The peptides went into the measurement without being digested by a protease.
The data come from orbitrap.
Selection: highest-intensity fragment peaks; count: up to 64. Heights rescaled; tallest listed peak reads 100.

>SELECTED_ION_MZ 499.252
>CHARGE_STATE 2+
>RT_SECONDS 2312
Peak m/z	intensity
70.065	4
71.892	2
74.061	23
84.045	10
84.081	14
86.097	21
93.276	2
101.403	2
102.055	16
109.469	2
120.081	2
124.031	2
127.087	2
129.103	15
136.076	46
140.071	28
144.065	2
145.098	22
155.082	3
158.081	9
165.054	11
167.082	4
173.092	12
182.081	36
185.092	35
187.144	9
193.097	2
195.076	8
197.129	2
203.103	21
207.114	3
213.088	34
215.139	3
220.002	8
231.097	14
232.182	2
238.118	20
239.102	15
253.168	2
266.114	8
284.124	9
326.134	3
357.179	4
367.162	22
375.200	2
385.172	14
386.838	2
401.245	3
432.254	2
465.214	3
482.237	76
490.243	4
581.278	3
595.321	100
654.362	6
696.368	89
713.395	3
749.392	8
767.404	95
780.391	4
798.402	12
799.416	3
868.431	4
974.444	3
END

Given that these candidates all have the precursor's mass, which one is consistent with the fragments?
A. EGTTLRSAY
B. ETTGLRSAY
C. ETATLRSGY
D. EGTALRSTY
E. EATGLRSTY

C, which is ETATLRSGY.

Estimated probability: 99%
Fragment matches: 182.08 (y1), 239.10 (y2), 326.13 (y3), 482.24 (y4), 595.32 (y5), 696.37 (y6), 767.40 (y7), 231.10 (b2), 465.21 (y4-NH3), 749.39 (y7-H2O), 375.20 (y7-H2O++), 213.09 (b2-H2O), 284.12 (b3-H2O), 385.17 (b4-H2O), 654.36 (b6-H2O), 798.40 (b8-H2O), 102.06 (a1), 203.10 (a2), 490.24 (p-H2O++), 145.10 (int. TA-CO), 155.08 (int. TA-H2O), 173.09 (int. TA), 187.14 (int. TL-CO), 197.13 (int. TL-H2O), 215.14 (int. TL), 74.06 (immonium T), 84.05 (immonium E-H2O), 86.10 (immonium L/I), 136.08 (immonium Y)